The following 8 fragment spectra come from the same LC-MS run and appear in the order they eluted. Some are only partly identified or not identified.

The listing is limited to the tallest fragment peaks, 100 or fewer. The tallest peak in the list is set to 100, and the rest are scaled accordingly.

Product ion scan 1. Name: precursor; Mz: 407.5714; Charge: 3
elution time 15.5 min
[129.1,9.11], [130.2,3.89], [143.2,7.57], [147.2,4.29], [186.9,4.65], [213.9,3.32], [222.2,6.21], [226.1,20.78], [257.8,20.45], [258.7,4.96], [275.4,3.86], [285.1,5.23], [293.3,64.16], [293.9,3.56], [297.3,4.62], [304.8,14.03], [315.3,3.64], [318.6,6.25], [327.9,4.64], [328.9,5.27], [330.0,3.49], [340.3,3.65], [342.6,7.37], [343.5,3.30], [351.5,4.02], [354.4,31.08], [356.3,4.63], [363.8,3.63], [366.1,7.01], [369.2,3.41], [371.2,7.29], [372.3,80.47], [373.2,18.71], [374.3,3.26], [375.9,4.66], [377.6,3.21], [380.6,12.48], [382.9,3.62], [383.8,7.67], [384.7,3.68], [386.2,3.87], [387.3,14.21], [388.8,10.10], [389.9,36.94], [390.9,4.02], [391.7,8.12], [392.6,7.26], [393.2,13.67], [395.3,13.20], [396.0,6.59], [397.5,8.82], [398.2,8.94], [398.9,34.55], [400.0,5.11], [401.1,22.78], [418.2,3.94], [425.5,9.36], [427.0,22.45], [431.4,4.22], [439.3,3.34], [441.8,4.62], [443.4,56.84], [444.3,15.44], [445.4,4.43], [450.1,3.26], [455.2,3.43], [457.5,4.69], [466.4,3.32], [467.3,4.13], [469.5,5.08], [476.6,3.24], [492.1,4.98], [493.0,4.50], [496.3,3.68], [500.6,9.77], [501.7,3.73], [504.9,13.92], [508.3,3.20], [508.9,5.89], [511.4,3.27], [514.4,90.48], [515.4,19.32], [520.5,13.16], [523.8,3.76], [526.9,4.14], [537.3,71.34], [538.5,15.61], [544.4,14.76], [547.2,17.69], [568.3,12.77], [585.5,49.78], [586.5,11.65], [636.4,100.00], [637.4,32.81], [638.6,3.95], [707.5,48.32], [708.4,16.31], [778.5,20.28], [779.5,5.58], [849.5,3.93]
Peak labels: 129.1 is y1-H2O | 147.2 is y1 | 257.8 is y5++ | 293.3 is y6++ | 354.4 is b7++ | 369.2 is b3 | 372.3 is y3 | 373.2 is y3 M+1 | 389.9 is b8++ | 425.5 is b9++ | 427.0 is y9++ | 443.4 is y4 | 444.3 is y4 M+1 | 466.4 is b4 | 514.4 is y5 | 515.4 is y5 M+1 | 537.3 is b5 | 538.5 is b5 M+1 | 585.5 is y6 | 586.5 is y6 M+1 | 636.4 is b6 | 637.4 is b6 M+1 | 707.5 is b7 | 708.4 is b7 M+1 | 778.5 is b8 | 779.5 is b8 M+1 | 849.5 is b9
ID: E(-h2o)EKPAVAAAPKK
Confidence: tentative, 55%
Competing matches: EE(-h2o)KPAVAAAPKK [speculative, 35%]
The fragments leave the site open.
Source protein: Alpha-crystallin B chain (Cryab, P23927); Residues: 164-175

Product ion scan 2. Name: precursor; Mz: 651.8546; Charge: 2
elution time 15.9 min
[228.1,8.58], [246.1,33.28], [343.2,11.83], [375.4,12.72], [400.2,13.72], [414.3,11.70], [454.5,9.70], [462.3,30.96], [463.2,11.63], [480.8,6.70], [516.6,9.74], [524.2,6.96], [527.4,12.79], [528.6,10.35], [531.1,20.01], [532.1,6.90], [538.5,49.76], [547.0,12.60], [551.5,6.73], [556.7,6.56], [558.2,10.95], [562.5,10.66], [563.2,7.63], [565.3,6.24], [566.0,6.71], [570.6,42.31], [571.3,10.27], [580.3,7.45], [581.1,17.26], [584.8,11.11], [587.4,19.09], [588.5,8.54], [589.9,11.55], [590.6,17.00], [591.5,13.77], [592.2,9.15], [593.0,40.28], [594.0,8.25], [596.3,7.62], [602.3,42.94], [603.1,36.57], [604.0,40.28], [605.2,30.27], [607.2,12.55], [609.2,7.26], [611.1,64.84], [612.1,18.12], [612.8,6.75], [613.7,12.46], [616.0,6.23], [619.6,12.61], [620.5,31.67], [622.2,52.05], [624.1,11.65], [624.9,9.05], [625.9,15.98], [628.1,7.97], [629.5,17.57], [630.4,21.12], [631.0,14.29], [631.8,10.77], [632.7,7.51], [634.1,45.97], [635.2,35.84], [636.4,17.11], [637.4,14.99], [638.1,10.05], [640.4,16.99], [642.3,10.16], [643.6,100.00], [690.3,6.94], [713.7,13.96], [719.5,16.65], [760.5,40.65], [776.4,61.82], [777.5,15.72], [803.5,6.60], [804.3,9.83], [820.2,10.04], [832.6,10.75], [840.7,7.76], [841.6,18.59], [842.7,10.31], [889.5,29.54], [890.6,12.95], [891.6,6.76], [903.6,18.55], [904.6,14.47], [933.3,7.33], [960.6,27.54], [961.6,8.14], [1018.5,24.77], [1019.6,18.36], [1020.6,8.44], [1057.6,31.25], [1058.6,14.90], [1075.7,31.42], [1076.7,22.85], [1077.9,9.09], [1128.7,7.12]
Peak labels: 228.1 is b2 or y2-H2O | 246.1 is y2 | 343.2 is b3 | 414.3 is b4 | 462.3 is y4 | 463.2 is y4 M+1 | 480.8 is y8++ | 527.4 is b5 | 538.5 is y9++ | 602.3 is y10++ | 776.4 is y6 | 777.5 is y6 M+1 | 841.6 is b7 | 842.7 is b7 M+1 | 889.5 is y7 | 890.6 is y7 M+1 | 960.6 is y8 | 961.6 is y8 M+1 | 1057.6 is b9 | 1058.6 is b9 M+1 | 1075.7 is y9 | 1076.7 is y9 M+1 | 1128.7 is b10
ID: VKDALE(cam)KSEAR
Confidence: tentative, 60%
Competing matches: VKDALEK(cam)SEAR [speculative, 15%]
The fragments leave the site open.

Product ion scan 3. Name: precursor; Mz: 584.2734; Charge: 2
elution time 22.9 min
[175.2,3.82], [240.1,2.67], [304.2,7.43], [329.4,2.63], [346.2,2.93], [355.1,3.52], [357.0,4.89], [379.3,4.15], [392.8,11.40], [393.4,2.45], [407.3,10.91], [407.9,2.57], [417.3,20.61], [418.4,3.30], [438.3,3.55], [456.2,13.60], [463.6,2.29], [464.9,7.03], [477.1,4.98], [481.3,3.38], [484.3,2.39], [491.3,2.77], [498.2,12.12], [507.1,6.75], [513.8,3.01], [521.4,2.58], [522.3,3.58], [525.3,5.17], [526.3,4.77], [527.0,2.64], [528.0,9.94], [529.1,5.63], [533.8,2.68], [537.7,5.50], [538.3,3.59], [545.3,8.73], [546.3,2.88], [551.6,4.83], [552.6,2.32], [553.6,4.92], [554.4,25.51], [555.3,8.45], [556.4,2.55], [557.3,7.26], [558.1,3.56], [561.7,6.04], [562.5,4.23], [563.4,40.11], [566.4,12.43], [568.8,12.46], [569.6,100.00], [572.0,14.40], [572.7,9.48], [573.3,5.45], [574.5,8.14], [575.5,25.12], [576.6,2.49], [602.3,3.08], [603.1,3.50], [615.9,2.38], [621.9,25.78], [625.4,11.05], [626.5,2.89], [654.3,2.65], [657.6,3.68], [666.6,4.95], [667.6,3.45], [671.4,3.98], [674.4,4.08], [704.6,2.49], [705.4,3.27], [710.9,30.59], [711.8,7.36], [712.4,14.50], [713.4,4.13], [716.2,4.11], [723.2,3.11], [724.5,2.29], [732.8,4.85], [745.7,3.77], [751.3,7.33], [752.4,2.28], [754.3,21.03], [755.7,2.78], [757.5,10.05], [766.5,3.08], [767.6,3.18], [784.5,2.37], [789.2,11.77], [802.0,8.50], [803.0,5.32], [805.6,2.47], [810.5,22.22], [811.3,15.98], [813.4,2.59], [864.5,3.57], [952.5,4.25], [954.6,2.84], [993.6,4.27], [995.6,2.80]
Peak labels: 175.2 is y1 | 240.1 is b2 | 304.2 is y2 | 355.1 is b3 | 407.3 is y7++ | 417.3 is y3 | 418.4 is y3 M+1 | 456.2 is b4 | 554.4 is y4 | 555.3 is y4 M+1 | 575.5 is precursor-H2O++ | 625.4 is y5 | 626.5 is y5 M+1 | 712.4 is y6 | 713.4 is y6 M+1 | 751.3 is b7 | 752.4 is b7 M+1 | 813.4 is y7 | 864.5 is b8
ID: (pyro)-EQDTSAHLER
Confidence: good, 85%
Competing matches: none
Calculated monoisotopic mass: 1166.5316 Da; Error: +0.5 ppm

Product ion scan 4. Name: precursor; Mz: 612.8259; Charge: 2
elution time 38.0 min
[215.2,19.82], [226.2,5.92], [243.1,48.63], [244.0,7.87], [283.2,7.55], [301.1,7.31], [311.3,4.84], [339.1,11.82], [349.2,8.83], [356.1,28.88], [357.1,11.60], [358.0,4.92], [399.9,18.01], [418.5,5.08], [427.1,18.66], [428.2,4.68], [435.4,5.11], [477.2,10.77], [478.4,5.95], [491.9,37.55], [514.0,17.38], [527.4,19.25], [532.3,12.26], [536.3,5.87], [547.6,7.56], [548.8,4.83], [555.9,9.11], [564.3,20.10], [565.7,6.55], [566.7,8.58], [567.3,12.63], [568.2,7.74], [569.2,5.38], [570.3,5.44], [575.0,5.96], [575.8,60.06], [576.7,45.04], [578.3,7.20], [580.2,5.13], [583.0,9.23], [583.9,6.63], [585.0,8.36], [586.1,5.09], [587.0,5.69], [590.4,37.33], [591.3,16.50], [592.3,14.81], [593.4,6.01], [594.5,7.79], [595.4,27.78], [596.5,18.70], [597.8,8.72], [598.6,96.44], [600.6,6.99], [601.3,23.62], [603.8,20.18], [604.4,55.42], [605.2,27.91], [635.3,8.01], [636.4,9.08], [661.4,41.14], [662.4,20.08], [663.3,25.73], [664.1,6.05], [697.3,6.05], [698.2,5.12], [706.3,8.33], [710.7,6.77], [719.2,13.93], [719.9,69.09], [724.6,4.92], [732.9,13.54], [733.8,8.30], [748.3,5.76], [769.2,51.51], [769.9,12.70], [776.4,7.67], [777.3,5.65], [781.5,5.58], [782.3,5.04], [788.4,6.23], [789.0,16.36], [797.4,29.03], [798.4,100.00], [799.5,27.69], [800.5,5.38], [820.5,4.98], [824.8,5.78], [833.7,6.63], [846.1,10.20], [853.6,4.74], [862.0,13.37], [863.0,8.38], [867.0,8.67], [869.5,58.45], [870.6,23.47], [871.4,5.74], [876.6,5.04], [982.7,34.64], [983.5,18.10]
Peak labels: 215.2 is a2 | 226.2 is b2-NH3 | 243.1 is b2 | 339.1 is b3-NH3 | 349.2 is y3 | 356.1 is b3 | 399.9 is y7++ | 427.1 is b4 | 428.2 is b4 M+1 | 477.2 is y4 | 491.9 is y9++ | 527.4 is y10++ | 564.3 is b5 | 590.4 is y5 | 591.3 is y5 M+1 | 603.8 is precursor-H2O++ | 635.3 is b6 | 661.4 is y6 | 662.4 is y6 M+1 | 748.3 is b7 | 781.5 is y7-NH3 | 798.4 is y7 | 799.5 is y7 M+1 | 869.5 is y8 | 870.6 is y8 M+1 | 876.6 is b8 | 982.7 is y9 | 983.5 is y9 M+1
ID: (cam)-NALAHALQSSR
Confidence: tentative, 60%
Competing matches: none

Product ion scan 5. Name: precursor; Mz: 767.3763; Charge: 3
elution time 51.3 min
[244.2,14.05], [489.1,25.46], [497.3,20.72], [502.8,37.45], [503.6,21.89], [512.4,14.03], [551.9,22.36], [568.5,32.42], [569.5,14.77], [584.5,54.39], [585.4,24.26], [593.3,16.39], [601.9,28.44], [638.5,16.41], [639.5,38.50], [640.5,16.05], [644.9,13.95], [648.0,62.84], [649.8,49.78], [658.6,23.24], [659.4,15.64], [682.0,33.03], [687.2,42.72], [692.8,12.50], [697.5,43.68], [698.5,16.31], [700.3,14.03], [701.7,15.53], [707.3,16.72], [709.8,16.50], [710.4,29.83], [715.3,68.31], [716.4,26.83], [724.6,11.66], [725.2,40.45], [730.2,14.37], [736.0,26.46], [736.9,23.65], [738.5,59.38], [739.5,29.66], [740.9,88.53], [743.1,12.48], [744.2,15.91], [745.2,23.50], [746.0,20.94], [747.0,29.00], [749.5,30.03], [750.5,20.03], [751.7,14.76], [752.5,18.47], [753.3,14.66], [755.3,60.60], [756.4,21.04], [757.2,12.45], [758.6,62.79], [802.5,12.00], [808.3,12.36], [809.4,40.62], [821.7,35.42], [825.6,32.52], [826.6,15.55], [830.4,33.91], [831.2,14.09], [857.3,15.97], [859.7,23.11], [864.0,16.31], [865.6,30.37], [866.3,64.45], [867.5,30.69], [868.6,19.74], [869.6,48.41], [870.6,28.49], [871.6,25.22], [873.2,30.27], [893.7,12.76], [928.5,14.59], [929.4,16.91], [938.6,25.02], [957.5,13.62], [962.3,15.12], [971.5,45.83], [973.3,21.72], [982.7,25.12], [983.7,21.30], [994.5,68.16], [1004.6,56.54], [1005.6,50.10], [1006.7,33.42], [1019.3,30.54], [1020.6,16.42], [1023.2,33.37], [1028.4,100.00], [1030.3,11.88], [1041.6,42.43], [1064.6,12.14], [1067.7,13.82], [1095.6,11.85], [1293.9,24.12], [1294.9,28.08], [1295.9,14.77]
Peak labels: 497.3 is y4 | 551.9 is b9++ | 584.5 is y5 | 585.4 is y5 M+1 | 648.0 is b16+++ | 682.0 is b11++ | 697.5 is y6 | 698.5 is y6 M+1 | 738.5 is b12++ | 802.5 is b13++ | 825.6 is y7 | 826.6 is y7 M+1 | 864.0 is y15++ | 928.5 is y16++ | 938.6 is y8 | 1067.7 is y9
ID: KK(cam)MEGDLNEMEIQLSHANR
Confidence: speculative, 10%
Competing matches: K(cam)KMEGDLNEMEIQLSHANR [speculative, 10%]; KKM(cam)EGDLNEMEIQLSHANR [speculative, 5%]; (cam)-KKMEGDLNEMEIQLSHANR [speculative, 5%]
The fragments leave the site open.

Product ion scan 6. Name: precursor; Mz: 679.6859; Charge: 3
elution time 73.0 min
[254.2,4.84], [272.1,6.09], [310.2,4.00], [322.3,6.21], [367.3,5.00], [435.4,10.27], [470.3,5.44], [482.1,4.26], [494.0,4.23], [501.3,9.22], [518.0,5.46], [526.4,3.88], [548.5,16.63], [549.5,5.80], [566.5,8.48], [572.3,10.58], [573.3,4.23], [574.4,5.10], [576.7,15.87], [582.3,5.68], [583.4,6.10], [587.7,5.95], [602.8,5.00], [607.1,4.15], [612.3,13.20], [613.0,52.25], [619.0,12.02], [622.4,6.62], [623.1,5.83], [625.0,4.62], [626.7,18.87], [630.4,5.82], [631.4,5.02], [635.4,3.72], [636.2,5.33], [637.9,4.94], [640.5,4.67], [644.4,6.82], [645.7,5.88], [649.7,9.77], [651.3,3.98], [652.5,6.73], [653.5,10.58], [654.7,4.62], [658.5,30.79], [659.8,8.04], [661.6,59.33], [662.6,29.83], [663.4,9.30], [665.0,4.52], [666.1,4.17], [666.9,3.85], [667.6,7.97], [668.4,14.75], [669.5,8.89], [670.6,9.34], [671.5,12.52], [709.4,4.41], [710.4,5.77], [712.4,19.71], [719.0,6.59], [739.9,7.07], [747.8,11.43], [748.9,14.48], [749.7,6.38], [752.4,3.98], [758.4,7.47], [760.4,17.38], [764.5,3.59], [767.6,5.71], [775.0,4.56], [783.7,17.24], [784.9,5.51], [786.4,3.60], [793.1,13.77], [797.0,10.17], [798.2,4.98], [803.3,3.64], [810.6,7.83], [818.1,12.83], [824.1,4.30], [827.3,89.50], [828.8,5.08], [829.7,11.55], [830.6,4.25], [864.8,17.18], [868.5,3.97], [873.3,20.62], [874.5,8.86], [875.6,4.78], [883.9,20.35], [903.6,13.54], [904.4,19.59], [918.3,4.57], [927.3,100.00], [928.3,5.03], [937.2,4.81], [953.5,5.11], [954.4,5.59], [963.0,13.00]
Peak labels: 272.1 is b3 | 501.3 is y3 | 572.3 is y4 | 573.3 is y4 M+1 | 626.7 is y10++ | 783.7 is y12++ | 786.4 is b7 | 827.3 is y13++ | 873.3 is y6 | 874.5 is y6 M+1 | 883.9 is y14++ | 927.3 is y15++
ID: LASLSEK(cam)PPAIDWAYYR
Confidence: tentative, 60%
Competing matches: LASLSE(cam)KPPAIDWAYYR [speculative, 10%]
The fragments leave the site open.

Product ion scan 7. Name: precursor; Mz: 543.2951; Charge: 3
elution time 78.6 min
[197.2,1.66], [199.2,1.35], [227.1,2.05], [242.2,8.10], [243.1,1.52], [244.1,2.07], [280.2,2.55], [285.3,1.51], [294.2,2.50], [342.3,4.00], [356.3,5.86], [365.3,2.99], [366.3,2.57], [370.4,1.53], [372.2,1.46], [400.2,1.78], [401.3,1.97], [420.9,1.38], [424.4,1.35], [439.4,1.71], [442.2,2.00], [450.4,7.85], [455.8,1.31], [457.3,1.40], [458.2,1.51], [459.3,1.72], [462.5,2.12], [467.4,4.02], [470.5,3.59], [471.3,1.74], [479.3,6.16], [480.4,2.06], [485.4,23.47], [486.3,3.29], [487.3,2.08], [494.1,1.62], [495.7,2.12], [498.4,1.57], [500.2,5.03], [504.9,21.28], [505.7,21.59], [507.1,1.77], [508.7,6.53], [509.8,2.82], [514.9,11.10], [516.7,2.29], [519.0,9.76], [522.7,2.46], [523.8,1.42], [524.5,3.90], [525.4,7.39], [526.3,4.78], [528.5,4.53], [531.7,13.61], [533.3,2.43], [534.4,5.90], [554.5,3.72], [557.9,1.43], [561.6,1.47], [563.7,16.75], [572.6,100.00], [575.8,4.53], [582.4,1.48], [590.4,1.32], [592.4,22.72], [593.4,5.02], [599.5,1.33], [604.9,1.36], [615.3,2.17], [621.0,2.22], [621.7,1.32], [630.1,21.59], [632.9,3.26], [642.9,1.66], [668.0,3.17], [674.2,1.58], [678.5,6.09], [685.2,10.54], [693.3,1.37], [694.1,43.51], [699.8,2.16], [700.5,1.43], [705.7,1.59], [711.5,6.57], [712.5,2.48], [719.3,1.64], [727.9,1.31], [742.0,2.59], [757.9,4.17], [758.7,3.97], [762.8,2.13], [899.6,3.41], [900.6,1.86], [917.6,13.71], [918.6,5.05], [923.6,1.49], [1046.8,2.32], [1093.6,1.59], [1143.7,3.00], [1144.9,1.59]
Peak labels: 242.2 is b2 | 294.2 is y2 | 356.3 is b7++ | 365.3 is y3 | 467.4 is b5-H2O | 479.3 is y4 | 480.4 is y4 M+1 | 485.4 is b5 | 486.3 is b5 M+1 | 505.7 is y14+++ | 514.9 is y9-H2O++ | 519.0 is b10++ | 563.7 is y10-H2O++ | 572.6 is y10++ | 592.4 is y5 | 593.4 is y5 M+1 | 630.1 is y11++ | 668.0 is b13++ | 685.2 is y13-H2O++ | 694.1 is y13++ | 711.5 is b7 | 712.5 is b7 M+1 | 899.6 is y8-H2O | 900.6 is y8-H2O M+1 | 917.6 is y8 | 918.6 is y8 M+1 | 1143.7 is y10
ID: LKGADPEET(-h2o)ILNAFK
Confidence: tentative, 60%
Competing matches: LKGADPEE(-h2o)TILNAFK [speculative, 25%]
The fragments leave the site open.
Source protein: Myosin regulatory light chain 2, ventricular/cardiac muscle isoform (Myl2, P51667); Residues: 90-104

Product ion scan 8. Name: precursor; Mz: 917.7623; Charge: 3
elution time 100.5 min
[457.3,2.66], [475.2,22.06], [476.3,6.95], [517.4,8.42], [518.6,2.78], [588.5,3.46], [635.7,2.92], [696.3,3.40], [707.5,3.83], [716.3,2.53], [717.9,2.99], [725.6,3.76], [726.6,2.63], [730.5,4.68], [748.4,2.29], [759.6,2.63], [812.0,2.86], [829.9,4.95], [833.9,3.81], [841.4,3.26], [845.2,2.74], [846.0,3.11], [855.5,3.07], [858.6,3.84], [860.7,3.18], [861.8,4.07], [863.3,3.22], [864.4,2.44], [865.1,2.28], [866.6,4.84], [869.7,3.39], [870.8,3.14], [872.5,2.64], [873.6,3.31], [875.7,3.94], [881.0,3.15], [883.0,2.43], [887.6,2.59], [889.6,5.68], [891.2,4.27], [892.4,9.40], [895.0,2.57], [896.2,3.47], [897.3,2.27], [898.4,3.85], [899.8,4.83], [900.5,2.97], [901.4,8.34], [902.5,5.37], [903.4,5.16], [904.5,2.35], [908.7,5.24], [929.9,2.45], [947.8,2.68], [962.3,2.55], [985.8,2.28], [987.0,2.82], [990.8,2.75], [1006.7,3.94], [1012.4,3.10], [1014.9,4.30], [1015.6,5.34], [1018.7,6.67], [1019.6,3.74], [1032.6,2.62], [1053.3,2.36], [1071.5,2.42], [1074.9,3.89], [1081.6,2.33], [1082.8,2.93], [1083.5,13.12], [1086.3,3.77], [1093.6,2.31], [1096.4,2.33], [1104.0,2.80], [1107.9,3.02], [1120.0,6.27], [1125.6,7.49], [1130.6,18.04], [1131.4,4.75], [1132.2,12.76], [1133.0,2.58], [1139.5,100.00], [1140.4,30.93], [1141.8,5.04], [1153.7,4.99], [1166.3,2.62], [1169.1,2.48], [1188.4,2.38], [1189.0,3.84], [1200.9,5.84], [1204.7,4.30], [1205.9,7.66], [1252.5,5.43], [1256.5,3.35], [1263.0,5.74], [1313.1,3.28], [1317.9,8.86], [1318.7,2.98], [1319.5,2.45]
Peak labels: 475.2 is y4 | 476.3 is y4 M+1 | 716.3 is y6 | 855.5 is b8 | 1071.5 is b10 | 1139.5 is b20++ | 1256.5 is y11
ID: EVN(deam)GLPIMESNYFDPSKIQLPEDD
Confidence: fair, 65%
Competing matches: EVNGLPIMESN(deam)YFDPSKIQLPEDD [speculative, 25%]
The fragments leave the site open.
Source protein: NADH dehydrogenase [ubiquinone] 1 beta subcomplex subunit 11, mitochondrial (Ndufb11, O09111); Residues: 128-151

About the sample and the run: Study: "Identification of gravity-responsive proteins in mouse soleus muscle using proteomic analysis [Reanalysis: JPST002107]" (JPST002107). The material is from Mus musculus. The sample: strain: C57BL/6J; material: soleus muscle; treatment: hypergravity. The proteins had been digested by trypsin. The data come from LTQ Orbitrap Elite. The fragment scans are low resolution (about ±0.5 m/z).